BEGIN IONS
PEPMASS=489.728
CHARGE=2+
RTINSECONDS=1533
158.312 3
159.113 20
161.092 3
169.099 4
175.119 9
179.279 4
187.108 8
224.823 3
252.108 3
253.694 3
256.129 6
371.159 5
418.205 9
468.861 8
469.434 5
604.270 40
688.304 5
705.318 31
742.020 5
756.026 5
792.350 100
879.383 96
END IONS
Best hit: VSSTDANER (99%)
Chemical formula: C37H63N13O18
Matched intensity: 86%
Bonds covered: 6 of 8
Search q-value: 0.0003
Measured neutral mass: 977.441 Da
Residues the ladder does not order: D5-A6, N7-E8
Annotation:
159.113,a(2)
169.099,b(2)-H2O
175.119,y(1)
187.108,b(2)
256.129,b(3)-H2O
418.205,y(3)
604.270,y(5)
705.318,y(6)
792.350,y(7)
879.383,y(8)

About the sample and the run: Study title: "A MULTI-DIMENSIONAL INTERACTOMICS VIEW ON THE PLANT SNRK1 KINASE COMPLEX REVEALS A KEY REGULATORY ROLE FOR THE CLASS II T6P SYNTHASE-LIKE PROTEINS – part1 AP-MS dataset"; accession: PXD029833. The analysed material came from Arabidopsis thaliana. The digest was prepared with trypsin.